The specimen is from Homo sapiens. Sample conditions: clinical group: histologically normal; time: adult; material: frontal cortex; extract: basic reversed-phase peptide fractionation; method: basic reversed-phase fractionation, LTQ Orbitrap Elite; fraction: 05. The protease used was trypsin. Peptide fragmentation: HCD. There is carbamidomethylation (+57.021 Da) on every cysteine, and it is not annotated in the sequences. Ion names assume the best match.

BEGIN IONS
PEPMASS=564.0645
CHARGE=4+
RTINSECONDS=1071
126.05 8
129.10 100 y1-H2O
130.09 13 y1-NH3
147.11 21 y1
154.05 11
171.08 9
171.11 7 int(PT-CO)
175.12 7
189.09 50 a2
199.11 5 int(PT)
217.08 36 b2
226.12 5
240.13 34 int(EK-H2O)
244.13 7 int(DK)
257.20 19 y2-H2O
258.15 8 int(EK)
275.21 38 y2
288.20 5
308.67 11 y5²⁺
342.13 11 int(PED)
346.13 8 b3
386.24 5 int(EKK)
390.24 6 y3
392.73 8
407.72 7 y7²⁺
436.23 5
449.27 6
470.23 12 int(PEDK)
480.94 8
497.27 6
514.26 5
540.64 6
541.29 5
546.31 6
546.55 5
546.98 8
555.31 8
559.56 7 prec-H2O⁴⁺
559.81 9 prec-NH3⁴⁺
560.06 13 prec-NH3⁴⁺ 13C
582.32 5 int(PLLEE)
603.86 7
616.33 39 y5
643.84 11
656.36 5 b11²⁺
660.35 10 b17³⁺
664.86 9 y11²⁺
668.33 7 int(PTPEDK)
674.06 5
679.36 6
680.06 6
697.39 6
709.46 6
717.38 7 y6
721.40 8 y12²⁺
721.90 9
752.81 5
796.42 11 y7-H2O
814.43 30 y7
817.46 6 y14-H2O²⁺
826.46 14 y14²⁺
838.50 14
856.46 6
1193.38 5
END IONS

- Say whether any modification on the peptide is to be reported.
  No.

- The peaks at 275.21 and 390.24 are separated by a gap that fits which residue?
  Subtraction gives 115.03, which matches the residue mass of aspartate (D) (115.03).

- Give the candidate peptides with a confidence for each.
  SEEKKPLLEEKKPTPEDKK
Confidence: confident
Other candidates: none found

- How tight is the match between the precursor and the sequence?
  The calculated m/z is 564.0639, so the error is +1.1 ppm.